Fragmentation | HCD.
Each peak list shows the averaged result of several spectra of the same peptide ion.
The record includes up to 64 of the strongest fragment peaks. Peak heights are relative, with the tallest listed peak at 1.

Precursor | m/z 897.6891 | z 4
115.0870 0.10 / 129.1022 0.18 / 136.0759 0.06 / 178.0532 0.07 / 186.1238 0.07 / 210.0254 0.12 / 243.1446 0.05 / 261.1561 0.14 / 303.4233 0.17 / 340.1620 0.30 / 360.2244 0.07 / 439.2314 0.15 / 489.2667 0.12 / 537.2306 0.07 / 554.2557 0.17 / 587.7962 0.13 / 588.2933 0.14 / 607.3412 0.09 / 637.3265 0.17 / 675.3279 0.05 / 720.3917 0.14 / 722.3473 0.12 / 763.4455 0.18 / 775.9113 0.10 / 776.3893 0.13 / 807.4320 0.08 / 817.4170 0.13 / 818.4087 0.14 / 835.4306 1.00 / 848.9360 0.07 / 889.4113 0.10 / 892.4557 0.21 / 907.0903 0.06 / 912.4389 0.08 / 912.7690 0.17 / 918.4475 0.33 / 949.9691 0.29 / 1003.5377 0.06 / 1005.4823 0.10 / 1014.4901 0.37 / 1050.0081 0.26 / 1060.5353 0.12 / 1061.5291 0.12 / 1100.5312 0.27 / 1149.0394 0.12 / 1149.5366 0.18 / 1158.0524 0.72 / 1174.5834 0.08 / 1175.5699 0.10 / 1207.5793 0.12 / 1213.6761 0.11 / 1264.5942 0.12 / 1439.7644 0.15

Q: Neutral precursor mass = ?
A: 3586.727 Da, from (m/z − 1.00728) × 4.

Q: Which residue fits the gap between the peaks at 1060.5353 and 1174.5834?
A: Spacing 114.0481 -> asparagine (N), residue mass 114.0429.

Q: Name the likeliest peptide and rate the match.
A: KNGTYTGLPQNVDTAEDSEQPEPIKVTADEVNK
Confidence in the match: 99%
Could also be: n/a

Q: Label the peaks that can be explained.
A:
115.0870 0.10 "unknown" / 129.1022 0.18 "y(1)-H2O" / 136.0759 0.06 "imm. Y" / 178.0532 0.07 "unknown" / 186.1238 0.07 "unknown" / 210.0254 0.12 "unknown" / 243.1446 0.05 "b(2)" / 261.1561 0.14 "y(2)" / 303.4233 0.17 "unknown" / 340.1620 0.30 "internal PQN" / 360.2244 0.07 "y(3)" / 439.2314 0.15 "internal PQNV" / 489.2667 0.12 "y(4)" / 537.2306 0.07 "unknown" / 554.2557 0.17 "internal PQNVD" / 587.7962 0.13 "b(11)++" / 588.2933 0.14 "b(11)++ M+1" / 607.3412 0.09 "y(11)++" / 637.3265 0.17 "b(12)++" / 675.3279 0.05 "y(6)" / 720.3917 0.14 "y(13)++" / 722.3473 0.12 "b(7)" / 763.4455 0.18 "unknown" / 775.9113 0.10 "y(14)-NH3++" / 776.3893 0.13 "unknown" / 807.4320 0.08 "a(8)" / 817.4170 0.13 "b(8)-H2O" / 818.4087 0.14 "b(8)-NH3" / 835.4306 1.00 "b(8)" / 848.9360 0.07 "y(15)++" / 889.4113 0.10 "unknown" / 892.4557 0.21 "y(16)++" / 907.0903 0.06 "unknown" / 912.4389 0.08 "unknown" / 912.7690 0.17 "unknown" / 918.4475 0.33 "y(25)+++" / 949.9691 0.29 "y(17)++" / 1003.5377 0.06 "y(9)" / 1005.4823 0.10 "y(18)-H2O++" / 1014.4901 0.37 "y(18)++" / 1050.0081 0.26 "y(19)++" / 1060.5353 0.12 "b(10)" / 1061.5291 0.12 "b(10) M+1" / 1100.5312 0.27 "y(20)++" / 1149.0394 0.12 "y(21)-H2O++" / 1149.5366 0.18 "y(21)-NH3++" / 1158.0524 0.72 "y(21)++" / 1174.5834 0.08 "b(11)" / 1175.5699 0.10 "b(11) M+1" / 1207.5793 0.12 "y(22)++" / 1213.6761 0.11 "y(11)" / 1264.5942 0.12 "y(23)++" / 1439.7644 0.15 "y(13)"

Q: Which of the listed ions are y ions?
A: y2, y3, y4, y6, y9, y11, y13, y15, y16, y17, y18, y19, y20, y21, y22, y23 and y25.